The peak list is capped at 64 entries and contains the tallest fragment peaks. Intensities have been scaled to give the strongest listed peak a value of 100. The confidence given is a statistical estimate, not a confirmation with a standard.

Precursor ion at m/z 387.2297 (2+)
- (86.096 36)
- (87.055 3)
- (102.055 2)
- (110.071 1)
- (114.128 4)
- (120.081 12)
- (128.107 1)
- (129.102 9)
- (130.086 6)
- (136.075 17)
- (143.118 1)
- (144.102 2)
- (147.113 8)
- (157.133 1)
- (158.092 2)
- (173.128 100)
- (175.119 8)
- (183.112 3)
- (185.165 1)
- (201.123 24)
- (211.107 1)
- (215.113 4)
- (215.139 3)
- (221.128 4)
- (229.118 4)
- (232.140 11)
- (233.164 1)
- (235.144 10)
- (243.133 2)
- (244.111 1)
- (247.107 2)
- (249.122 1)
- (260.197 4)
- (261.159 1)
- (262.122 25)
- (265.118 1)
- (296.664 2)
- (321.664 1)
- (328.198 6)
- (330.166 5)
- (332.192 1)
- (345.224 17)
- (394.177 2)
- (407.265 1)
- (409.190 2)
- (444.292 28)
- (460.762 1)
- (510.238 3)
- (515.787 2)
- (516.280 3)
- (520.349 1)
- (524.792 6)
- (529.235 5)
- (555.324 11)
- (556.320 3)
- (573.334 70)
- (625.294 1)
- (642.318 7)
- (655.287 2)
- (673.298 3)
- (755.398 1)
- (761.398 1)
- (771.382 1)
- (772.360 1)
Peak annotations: {"175.119": "y1", "232.140": "y2", "345.224": "y3", "444.292": "y4", "573.334": "y5", "201.123": "b2", "330.166": "b3", "158.092": "y1-NH3", "215.113": "y2-NH3", "328.198": "y3-NH3", "555.324": "y5-H2O", "183.112": "b2-H2O", "173.128": "a2", "211.107": "int. EV-H2O", "215.139": "int. LE-CO", "229.118": "int. EV", "243.133": "int. LE", "86.096": "imm L/I", "102.055": "imm E"}
Peptide: SLEVLGR
Confidence: 0.98
Modifications: none
Theoretical neutral mass: 772.4443 Da
Share of listed intensity explained: 66%
Cleavages seen: 5 of 6
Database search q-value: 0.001
Protein match: Nickel import system ATP-binding protein NikD (CLOSTASPAR_05207, C0D7G0)
Residues: 129-135
Species: [Clostridium] asparagiforme
Residues whose order the peaks leave open: S1-L2

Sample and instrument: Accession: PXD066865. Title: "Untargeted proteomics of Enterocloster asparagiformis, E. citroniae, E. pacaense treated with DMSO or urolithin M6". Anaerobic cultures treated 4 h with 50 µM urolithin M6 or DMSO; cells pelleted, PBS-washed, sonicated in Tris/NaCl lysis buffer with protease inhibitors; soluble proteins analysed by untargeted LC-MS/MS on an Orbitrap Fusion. Experimental condition: material: cell lysate; treatment: vehicle (DMSO); time: 4 h. Digestion of the proteins employed trypsin. The mass spectrometer used for acquisition was Orbitrap Fusion.